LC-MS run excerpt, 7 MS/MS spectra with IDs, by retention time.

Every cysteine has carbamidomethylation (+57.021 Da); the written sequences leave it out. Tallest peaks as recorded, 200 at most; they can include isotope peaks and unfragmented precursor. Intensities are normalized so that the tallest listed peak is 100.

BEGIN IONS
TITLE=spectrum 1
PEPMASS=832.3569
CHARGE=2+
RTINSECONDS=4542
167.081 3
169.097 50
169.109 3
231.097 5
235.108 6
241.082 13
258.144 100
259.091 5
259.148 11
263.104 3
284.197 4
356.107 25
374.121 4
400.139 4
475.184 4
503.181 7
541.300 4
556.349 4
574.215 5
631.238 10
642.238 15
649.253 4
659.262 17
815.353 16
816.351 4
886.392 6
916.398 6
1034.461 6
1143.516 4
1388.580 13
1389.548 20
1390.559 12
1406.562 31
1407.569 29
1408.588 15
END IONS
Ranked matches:
* EEDFAGVKDEDGNPAA: 90%
Elemental formula: C69H102N18O30
Protein: serine O-acetyltransferase (cysE, Q9HXI6)
Peak annotations:
258.144  y_3
169.097  internal PA
1406.562  b_13
1407.569  b_13 iso1
356.107  b_3-H2O
1389.548  b_13-NH3
241.082  b_2-H2O
1388.580  b_13-H2O
1390.559  b_13-NH3 iso1
259.148  y_3 iso1
631.238  b_6-H2O
503.181  b_4-H2O
916.398  y_9
235.108  internal DF-CO
574.215  b_5-H2O
231.097  a_2
259.091  b_2
1143.516  y_12
649.253  b_6
374.121  b_3
263.104  internal DF

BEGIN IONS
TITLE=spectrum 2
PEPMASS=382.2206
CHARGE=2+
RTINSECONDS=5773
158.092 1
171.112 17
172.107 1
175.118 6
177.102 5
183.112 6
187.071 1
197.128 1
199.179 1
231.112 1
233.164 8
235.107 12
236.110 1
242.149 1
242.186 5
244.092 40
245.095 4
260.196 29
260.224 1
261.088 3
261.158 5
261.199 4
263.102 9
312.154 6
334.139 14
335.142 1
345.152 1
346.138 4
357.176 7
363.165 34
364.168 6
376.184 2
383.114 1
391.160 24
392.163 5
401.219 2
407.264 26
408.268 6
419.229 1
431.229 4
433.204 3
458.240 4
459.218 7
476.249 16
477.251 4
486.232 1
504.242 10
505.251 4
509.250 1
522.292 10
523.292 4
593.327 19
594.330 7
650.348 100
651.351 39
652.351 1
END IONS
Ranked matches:
* LGADFLK: 99%
Elemental formula: C36H58N8O10
Protein: Aspartate aminotransferase (aspC, P72173)
Peak annotations:
650.348  y_6
244.092  internal GAD
651.351  y_6 iso1
260.196  y_2
407.264  y_3
391.160  internal GADF
593.327  y_5
171.112  b_2
476.249  a_5
334.139  internal ADF
235.107  internal DF-CO
504.242  b_5
522.292  y_4
263.102  internal DF
233.164  internal FL-CO
594.330  y_5 iso1
357.176  b_4
408.268  y_3 iso1
242.186  y_2-H2O
261.158  internal FL
392.163  internal GADF iso1
477.251  a_5 iso1
245.095  internal GAD iso1
523.292  y_4 iso1
376.184  internal DFL
652.351  y_6 iso2
187.071  internal AD
486.232  b_5-H2O
236.110  internal DF-CO iso1
335.142  internal ADF iso1
242.149  b_3

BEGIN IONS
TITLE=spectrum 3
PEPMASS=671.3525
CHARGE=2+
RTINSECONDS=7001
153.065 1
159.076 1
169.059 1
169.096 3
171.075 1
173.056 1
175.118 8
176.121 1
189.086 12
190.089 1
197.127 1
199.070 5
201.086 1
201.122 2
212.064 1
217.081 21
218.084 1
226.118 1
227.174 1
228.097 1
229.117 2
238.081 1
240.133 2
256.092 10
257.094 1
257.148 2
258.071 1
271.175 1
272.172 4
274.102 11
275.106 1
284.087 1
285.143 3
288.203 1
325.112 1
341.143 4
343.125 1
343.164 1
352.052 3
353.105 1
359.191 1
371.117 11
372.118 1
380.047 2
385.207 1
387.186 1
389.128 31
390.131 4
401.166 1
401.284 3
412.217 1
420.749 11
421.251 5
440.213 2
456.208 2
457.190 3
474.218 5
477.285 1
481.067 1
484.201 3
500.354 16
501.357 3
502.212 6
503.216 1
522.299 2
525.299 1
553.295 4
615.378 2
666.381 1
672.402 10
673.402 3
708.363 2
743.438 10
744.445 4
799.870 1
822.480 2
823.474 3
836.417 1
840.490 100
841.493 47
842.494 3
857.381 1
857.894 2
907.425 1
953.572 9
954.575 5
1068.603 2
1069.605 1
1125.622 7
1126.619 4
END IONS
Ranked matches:
* DTGDLPAGDVLIR: 99%
Elemental formula: C57H96N16O21
Protein: Probable oxidoreductase (PA1833, Q9I2R2)
Peak annotations:
840.490  y_8
841.493  y_8 iso1
389.128  b_4
217.081  b_2
500.354  y_4
189.086  a_2
420.749  y_8++
371.117  b_4-H2O
274.102  b_3
743.438  y_7
256.092  b_3-H2O
953.572  y_9
175.118  y_1
1125.622  y_11
502.212  b_5
421.251  y_8++ iso1
954.575  y_9 iso1
199.070  b_2-H2O
474.218  a_5
744.445  y_7 iso1
341.143  internal PAGD
390.131  b_4 iso1
1126.619  y_11 iso1
553.295  internal PAGDVL
842.494  y_8 iso2
501.357  y_4 iso1
484.201  b_5-H2O
401.284  y_3
169.096  internal PA
822.480  y_8-H2O
615.378  y_5
229.117  internal DL
201.122  internal DL-CO
440.213  internal PAGDV
1068.603  y_10
288.203  y_2
503.216  b_5 iso1
1069.605  y_10 iso1
226.118  internal PAG
372.118  b_4-H2O iso1
271.175  y_2-NH3
218.084  b_2 iso1
387.186  internal TGDL
385.207  internal GDVL
159.076  internal TG
275.106  b_3 iso1
257.094  b_3-H2O iso1
477.285  y_9++
190.089  a_2 iso1
173.056  internal GD
227.174  internal LI
176.121  y_1 iso1

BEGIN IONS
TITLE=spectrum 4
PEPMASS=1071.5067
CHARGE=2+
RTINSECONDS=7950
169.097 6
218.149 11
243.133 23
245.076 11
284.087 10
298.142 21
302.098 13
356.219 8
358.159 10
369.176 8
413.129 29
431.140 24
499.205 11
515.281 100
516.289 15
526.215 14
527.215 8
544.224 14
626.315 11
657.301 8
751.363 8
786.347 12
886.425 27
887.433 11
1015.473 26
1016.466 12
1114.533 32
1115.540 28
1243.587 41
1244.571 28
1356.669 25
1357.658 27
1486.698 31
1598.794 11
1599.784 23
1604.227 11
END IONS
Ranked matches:
* EGDEILELEVEGGEQPAEAK: 99%
Elemental formula: C90H144N22O38
Protein: Dihydrolipoyllysine-residue acetyltransferase component of pyruvate dehydrogenase complex (aceF, Q59638)
Peak annotations:
515.281  y_5
1243.587  y_12
1114.533  y_11
413.129  b_4-H2O
1115.540  y_11 iso1
886.425  y_9
1015.473  y_10
1356.669  y_13
431.140  b_4
243.133  internal EI
298.142  internal PAE
516.289  y_5 iso1
526.215  b_5-H2O
544.224  b_5
302.098  b_3
786.347  b_7
218.149  y_2
1598.794  y_15
245.076  internal DE
887.433  y_9 iso1
626.315  y_6-NH3
358.159  internal DEI
284.087  b_3-H2O
369.176  internal PAEA
657.301  b_6
527.215  b_5-H2O iso1
356.219  internal EIL
169.097  internal PA

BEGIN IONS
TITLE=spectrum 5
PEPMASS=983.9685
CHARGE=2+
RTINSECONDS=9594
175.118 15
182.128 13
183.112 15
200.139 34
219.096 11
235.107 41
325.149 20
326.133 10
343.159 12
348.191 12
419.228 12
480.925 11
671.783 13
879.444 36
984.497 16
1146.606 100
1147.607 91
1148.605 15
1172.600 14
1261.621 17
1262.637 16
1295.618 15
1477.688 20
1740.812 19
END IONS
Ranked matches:
* QVDFSEDPAVYNQLWR: 90%
Elemental formula: C89H127N23O28
Protein: D-lactate dehydrogenase (cytochrome) (PA4772, Q9HV36)
Peak annotations:
1146.606  y_9
1147.607  y_9 iso1
235.107  internal FS
879.444  y_6
200.139  a_2
325.149  b_3-H2O
1477.688  y_12
1261.621  y_10
1148.605  y_9 iso2
175.118  y_1
343.159  b_3
326.133  b_3-NH3

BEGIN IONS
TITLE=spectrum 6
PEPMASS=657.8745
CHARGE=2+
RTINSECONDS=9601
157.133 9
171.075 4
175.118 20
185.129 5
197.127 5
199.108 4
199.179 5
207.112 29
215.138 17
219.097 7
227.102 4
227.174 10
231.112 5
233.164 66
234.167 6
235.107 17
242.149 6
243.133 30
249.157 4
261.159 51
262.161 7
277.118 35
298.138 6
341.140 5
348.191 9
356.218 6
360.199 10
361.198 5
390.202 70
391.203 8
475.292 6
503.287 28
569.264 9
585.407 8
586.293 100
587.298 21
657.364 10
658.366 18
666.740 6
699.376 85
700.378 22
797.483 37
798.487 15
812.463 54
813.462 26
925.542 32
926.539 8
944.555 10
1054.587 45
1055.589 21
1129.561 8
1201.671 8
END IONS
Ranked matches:
* IFELILPEANR: 99%
Elemental formula: C61H99N15O17
Protein: Lon protease (lon, Q9I5F9)
Peak annotations:
586.293  y_5
699.376  y_6
390.202  b_3
233.164  a_2
812.463  y_7
261.159  b_2
1054.587  y_9
277.118  internal FE
925.542  y_8
243.133  internal EL
503.287  b_4
813.462  y_7 iso1
700.378  y_6 iso1
1055.589  y_9 iso1
587.298  y_5 iso1
175.118  y_1
215.138  internal EL-CO
360.199  y_3
227.174  internal LI
569.264  y_5-NH3
391.203  b_3 iso1
926.539  y_8 iso1
262.161  b_2 iso1
234.167  a_2 iso1
475.292  a_4
356.218  internal ELI
298.138  internal PEA
199.179  internal LI-CO
199.108  internal PE-CO
227.102  internal PE

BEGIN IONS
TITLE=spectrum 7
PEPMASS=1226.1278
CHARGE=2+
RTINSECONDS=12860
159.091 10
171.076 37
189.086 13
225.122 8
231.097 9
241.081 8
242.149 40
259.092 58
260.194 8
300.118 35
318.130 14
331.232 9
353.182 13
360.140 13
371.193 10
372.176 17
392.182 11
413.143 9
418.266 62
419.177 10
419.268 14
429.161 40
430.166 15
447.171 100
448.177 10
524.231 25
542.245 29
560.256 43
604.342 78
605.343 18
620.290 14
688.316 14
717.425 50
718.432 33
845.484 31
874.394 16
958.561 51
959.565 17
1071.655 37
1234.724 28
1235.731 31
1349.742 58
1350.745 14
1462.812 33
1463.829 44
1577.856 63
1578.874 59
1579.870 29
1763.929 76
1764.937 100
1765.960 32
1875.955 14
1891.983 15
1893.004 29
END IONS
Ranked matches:
* STEELQWDLDYLLQLWSAIK: 99%
Elemental formula: C114H171N25O35
Protein: Ribonuclease E (rne, Q9HZM8)
Peak annotations:
447.171  b_4
1764.937  y_14 iso1
604.342  y_5
1763.929  y_14
1577.856  y_13
418.266  y_4
259.092  internal EE
1349.742  y_11
958.561  y_8
717.425  y_6
560.256  b_5
429.161  b_4-H2O
242.149  internal LQ
1071.655  y_9
171.076  b_2-H2O
300.118  b_3-H2O
718.432  y_6 iso1
1462.812  y_12
845.484  y_7
1235.731  y_10 iso1
542.245  b_5-H2O
1234.724  y_10
605.343  y_5 iso1
959.565  y_8 iso1
372.176  internal EEL
874.394  b_7
430.166  b_4-H2O iso1
1891.983  y_15
1350.745  y_11 iso1
318.130  b_3
419.268  y_4 iso1
688.316  b_6
360.140  internal TEE
189.086  b_2
353.182  internal ELQ-H2O
392.182  internal LDY
159.091  W immonium
419.177  a_4
448.177  b_4 iso1
371.193  internal ELQ
331.232  y_3
231.097  internal TE
260.194  y_2
241.081  internal EE-H2O

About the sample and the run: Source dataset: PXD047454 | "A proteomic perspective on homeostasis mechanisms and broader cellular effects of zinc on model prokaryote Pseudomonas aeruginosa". Sample source (organism): Pseudomonas aeruginosa PAO1. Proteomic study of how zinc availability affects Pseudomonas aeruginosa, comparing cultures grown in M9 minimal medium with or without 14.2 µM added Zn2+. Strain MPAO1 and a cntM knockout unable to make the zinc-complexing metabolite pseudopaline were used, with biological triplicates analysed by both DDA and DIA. Conditions of this sample: material: cells; medium: M9 minimal medium; time: 16 h (mid-log phase). Proteolysis was carried out with trypsin. MS/MS acquired on Q Exactive.